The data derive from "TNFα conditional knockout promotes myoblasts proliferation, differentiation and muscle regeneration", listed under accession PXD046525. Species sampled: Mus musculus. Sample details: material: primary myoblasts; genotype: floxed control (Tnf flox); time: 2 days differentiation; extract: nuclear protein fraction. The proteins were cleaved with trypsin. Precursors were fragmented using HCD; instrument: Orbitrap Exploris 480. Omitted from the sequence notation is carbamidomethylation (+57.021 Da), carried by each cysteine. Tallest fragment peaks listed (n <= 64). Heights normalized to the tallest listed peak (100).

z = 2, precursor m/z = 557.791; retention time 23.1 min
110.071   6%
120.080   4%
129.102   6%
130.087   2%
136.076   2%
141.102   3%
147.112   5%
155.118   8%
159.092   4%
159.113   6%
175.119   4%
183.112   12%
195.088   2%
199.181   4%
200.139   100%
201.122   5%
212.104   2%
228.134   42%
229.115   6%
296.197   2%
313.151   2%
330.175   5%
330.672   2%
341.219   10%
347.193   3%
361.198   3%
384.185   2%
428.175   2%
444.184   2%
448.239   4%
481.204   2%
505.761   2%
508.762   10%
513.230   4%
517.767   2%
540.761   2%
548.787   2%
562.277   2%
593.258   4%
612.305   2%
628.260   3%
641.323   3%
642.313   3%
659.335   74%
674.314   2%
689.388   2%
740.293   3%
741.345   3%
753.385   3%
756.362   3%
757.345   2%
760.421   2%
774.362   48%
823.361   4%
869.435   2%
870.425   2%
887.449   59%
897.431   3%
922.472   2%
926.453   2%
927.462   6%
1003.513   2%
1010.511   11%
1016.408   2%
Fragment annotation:
* 200.139 = a2
* 659.335 = y6
* 887.449 = y8
* 774.362 = y7
* 228.134 = b2
* 341.219 = b3
* 129.102 = y1-H2O
* 147.112 = y1
* 330.175 = y6++
* 513.230 = int. PNTAE
* 448.239 = y4
* 641.323 = y6-H2O
* 347.193 = y3
* 642.313 = y6-NH3
* 870.425 = y8-NH3
* 313.151 = int. PNT
* 757.345 = y7-NH3
* 869.435 = y8-H2O
* 548.787 = p-H2O++
* 562.277 = y5
* 212.104 = int. PN
* 384.185 = int. PNTA
* 428.175 = int. DPNT
* 130.087 = y1-NH3
First choice: NLIDPNTAEK (99%)
Mods: none
Chemical formula: C47H79N13O18
Intensity explained: 72%
Cleavages seen: 7 of 9
Protein match: Microtubule-actin cross-linking factor 1, isoforms 1/2/3/4 (Macf1, Q9QXZ0)
Residues: 1703-1712
Residues the ladder does not order: N1-L2, A8-E9